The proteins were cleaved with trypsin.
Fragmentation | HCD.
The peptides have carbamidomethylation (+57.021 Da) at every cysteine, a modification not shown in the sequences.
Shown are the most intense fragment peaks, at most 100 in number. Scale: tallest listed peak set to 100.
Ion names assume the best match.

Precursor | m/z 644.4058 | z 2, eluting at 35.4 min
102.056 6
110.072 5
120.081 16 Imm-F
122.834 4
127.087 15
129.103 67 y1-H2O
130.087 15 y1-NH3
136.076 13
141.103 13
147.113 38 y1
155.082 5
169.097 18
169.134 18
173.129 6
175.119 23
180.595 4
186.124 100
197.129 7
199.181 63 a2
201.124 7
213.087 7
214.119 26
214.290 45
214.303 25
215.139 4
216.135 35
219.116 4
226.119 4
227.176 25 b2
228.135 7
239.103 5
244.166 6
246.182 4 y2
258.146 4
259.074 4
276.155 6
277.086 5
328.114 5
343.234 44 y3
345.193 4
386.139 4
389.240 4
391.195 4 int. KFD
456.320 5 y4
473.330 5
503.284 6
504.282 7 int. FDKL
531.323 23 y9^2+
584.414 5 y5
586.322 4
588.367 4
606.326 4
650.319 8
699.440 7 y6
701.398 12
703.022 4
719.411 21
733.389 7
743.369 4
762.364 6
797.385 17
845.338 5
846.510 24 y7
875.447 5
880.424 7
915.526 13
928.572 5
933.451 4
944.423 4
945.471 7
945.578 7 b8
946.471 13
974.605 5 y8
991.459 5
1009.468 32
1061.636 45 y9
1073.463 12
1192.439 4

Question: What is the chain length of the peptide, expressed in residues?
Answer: 11 residues long.

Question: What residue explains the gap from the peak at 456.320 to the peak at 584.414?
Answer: Gap: 128.094 | Match: lysine (K) | Residue mass: 128.095

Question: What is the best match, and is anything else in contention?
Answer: LISKFDKLPVK
Assignment confidence: near certain, 99%
Probable co-eluting peptide: NVEM[Oxidation]FM[Oxidation]NIEK (2+), giving b2 214.119, y2 276.155, y3 389.240, y4 503.284, y5 650.319, y6 797.385, y7 944.423, y8 1073.463